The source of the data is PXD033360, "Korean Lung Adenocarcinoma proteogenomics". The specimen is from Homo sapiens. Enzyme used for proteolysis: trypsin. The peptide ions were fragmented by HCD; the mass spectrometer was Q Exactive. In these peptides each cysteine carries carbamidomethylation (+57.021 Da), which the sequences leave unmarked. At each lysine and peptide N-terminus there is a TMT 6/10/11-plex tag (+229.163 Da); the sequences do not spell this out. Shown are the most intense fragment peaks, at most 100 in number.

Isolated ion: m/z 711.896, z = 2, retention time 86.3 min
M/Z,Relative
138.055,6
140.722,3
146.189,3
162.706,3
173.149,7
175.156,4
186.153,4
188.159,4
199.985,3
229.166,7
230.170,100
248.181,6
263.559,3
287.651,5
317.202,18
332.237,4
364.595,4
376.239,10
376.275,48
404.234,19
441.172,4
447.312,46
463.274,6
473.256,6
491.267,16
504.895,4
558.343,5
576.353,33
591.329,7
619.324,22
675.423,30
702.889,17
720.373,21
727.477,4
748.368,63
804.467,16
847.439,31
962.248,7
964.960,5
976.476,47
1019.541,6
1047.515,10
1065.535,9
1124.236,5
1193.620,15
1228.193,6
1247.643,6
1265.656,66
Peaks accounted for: y1 +K = 376.275, y2 +A = 447.312, y3 +E = 576.353, y4 +V = 675.423, y5 +E = 804.467, b1 +S = 317.202, b2 +S = 404.234, b3 +S = 491.267, b4 +Q = 619.324, b5 +E = 748.368, b6 +V = 847.439, b7 +E = 976.476, b8 +A = 1047.515, y3-H2O = 558.343, b3-H2O = 473.256, a2 = 376.239, a3 = 463.274, a4 = 591.329, a5 = 720.373, p-H2O^2 = 702.889, tag ion = 230.170
Likeliest peptide: SSSQEVEAK (confident)
Formula: C54[13C]8H105N13[15N]2O22
Share of listed intensity explained: 74%
Protein: WD repeat-containing protein 75 (WDR75, Q8IWA0)
Location: 137-145
Observed mass: 1421.777 Da